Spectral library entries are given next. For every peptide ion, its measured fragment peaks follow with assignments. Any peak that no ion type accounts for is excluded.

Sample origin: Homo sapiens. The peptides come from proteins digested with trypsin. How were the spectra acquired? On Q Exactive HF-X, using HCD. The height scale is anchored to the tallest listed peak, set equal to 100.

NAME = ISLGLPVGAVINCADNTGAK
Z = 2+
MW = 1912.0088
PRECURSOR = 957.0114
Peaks
1429.709;100 [y15]
371.229;62 [b4]
715.359;39 [y15^2]
1233.588;37 [y13]
353.219;31 [b4-18]
258.145;30 [y3-17]
1006.464;27 [y10]
343.234;26 [a4]
456.319;24 [a5]
893.377;21 [y9]
169.134;20 [internal PV-28]
325.187;18 [internal PVGA]
1105.532;17 [y11]
424.255;16 [internal PVGAV]
201.124;15 [b2]
197.129;14 [internal PV]
490.262;11 [y5]
484.315;9 [b5]
284.197;8 [internal LGL]
1176.569;8 [y12]
254.150;8 [internal PVG]
466.305;8 [b5-18]
537.338;8 [internal PVGAVI]
779.334;7 [y8]
1332.657;7 [y14]
296.197;7 [b3-18]
173.129;6 [a2]
605.291;5 [y6]
171.113;5 [internal LG]
676.324;5 [y7]
228.134;4 [internal IN]
1411.703;4 [y15-18]
147.113;4 [y1]
143.118;4 [internal LG-28]
183.113;3 [b2-18]
376.218;3 [y4]
275.171;3 [y3]
310.211;3 [internal LPV]
268.166;3 [internal GLP]
341.219;3 [internal GAVI]
//
Certainty: very strong, 99%

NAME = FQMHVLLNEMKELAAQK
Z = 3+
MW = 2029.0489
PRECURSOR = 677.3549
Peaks
147.113;100 [y1]
276.135;75 [b2]
812.434;45 [y14^2]
659.361;38 [y6]
787.453;37 [y7]
878.444;37 [b15^2]
259.104;37 [b2-17]
643.302;25 [b5]
417.244;24 [y4]
869.452;24 [b15-18^2]
877.959;22 [y15^2]
346.207;22 [y3]
//
Certainty: very strong, 99%

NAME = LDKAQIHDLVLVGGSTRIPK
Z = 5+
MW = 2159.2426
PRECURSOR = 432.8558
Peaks
408.240;100 [y8^2]
461.243;52 [b8^2]
517.786;43 [b9^2]
185.165;43 [internal LV-28]
457.775;40 [y9^2]
567.320;34 [b10^2]
244.166;32 [y2]
815.473;29 [y8]
213.160;17 [internal LV]
379.731;12 [y7^2]
229.118;11 [b2]
226.154;11 [y2-18]
201.123;9 [a2]
351.218;8 [y6^2]
623.864;8 [b11^2]
758.446;6 [y7]
403.728;6 [b7^2]
701.429;6 [y6]
399.233;5 [y8-18^2]
1133.617;5 [b10]
509.279;5 [b9-17^2]
921.474;5 [b8]
514.314;5 [y10^2]
806.447;5 [b7]
157.097;4 [internal VG]
1034.560;4 [b9]
//
Certainty: very strong, 99%